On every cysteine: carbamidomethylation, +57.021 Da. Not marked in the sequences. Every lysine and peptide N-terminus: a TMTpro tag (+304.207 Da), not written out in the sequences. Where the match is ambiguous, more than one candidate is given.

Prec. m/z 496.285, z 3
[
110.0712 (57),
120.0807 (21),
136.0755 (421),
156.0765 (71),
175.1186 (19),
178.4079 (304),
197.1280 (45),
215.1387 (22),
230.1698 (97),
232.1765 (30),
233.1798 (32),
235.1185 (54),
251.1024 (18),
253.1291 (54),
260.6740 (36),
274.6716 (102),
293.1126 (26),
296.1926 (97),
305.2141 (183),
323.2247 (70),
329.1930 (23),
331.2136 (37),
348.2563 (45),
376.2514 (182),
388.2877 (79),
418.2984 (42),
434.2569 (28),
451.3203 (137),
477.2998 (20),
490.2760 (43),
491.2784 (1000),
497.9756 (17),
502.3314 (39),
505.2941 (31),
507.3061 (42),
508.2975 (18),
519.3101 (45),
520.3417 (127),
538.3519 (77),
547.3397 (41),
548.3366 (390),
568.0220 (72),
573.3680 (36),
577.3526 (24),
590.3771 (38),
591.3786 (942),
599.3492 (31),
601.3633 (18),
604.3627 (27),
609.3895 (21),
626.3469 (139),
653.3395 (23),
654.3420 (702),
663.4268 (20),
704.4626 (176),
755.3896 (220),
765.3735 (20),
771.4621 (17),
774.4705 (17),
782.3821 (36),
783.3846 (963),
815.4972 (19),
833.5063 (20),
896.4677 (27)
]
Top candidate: ADYEIAS[Dehydrated]K
Probability correct: 0.90
Elemental formula: C55[13C]14H109N11[15N]4O20
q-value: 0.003
Observed mass: 1485.833 Da
Order taken from the database: none
What each peak is: 136.0755 Imm-Y, 260.6740 y2²⁺, 293.1126 YE internal, 296.1926 y3²⁺, 305.2141 whole tag, 348.2563 a1, 376.2514 b1, 451.3203 y1, 490.2760 prec-H2O³⁺, 491.2784 b2, 502.3314 y2-H2O, 520.3417 y2, 573.3680 y3-H2O, 591.3786 y3, 626.3469 a3, 654.3420 b3, 704.4626 y4, 755.3896 a4, 765.3735 b4-H2O, 783.3846 b4, 815.4972 y5-H2O, 833.5063 y5, 896.4677 b5

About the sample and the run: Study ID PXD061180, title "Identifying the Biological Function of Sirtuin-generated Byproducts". Organism: Homo sapiens. HCT116 NP-40 lysates treated 30 min with 1 mM metabolite or water, heated 48-58 °C, soluble fraction pooled, SP3 trypsin/LysC digestion, TMTpro labelling, basic RP fractionation (12 fractions), nanoLC-MS/MS on Orbitrap Fusion Lumos, HCD MS2. Recorded for this sample: strain: HCT116; material: cell lysate; extract: soluble fraction after 48-58 °C heat gradient; multiplexed treatments: water control, O-acetyl-ADP-ribose, ADP-ribose, nicotinamide, NAD, AMP (1 mM each). The protease here was trypsin. Run on Orbitrap Fusion Lumos, fragmented with HCD.